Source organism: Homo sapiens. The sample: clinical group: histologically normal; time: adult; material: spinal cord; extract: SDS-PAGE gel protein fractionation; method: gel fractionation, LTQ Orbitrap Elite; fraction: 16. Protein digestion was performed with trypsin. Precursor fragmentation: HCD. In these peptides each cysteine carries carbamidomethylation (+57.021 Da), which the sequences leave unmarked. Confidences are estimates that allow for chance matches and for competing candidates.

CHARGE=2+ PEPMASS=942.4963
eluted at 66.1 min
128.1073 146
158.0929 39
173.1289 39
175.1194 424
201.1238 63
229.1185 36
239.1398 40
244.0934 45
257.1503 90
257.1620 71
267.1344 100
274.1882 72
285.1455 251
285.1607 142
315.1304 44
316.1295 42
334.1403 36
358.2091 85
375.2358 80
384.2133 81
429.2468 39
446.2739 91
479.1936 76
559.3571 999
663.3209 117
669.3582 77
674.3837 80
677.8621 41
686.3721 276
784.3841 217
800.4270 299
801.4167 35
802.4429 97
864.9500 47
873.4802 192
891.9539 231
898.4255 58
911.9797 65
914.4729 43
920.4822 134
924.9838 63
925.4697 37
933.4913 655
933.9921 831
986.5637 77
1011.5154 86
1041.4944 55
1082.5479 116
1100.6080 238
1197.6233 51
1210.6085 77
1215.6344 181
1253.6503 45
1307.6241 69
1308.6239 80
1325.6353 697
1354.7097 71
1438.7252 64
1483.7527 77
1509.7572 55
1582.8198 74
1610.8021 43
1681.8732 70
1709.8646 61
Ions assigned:
175.1194 y1
274.1882 y2
375.2358 y3
446.2739 y4
559.3571 y5
674.3837 y6
802.4429 y7
873.4802 y8
986.5637 y9
1100.6080 y10
1215.6344 y11
686.3721 y12++
800.4270 y14++
864.9500 y15++
285.1455 b2
384.2133 b3
669.3582 b5
784.3841 b6
898.4255 b7
1011.5154 b8
1082.5479 b9
1210.6085 b10
1325.6353 b11
663.3209 b11++
1438.7252 b12
1509.7572 b13
1610.8021 b14
1709.8646 b15
158.0929 y1-NH3
257.1620 y2-NH3
358.2091 y3-NH3
429.2468 y4-NH3
1197.6233 y11-H2O
1354.7097 y12-NH3
677.8621 y12-NH3++
1483.7527 y13-NH3
1582.8198 y14-NH3
267.1344 b2-H2O
1307.6241 b11-H2O
128.1073 a1
257.1503 a2
1681.8732 a15
933.4913 parent-H2O++
173.1289 TV-CO internal
201.1238 TV internal
229.1185 EV internal
244.0934 QD internal
315.1304 AQD internal
933.9921 parent-H2O++ M+1
1308.6239 b11-H2O M+1
Sequence: (+42.01)-LEVERDNLAQDLATVR (prob. 0.99)
Mods: acetylation on the N-terminus
Elemental formula: C79H134N24O29
Precursor mass error: +1.7 ppm
Bonds covered: 15 of 15
Neutral mass: 1882.978 Da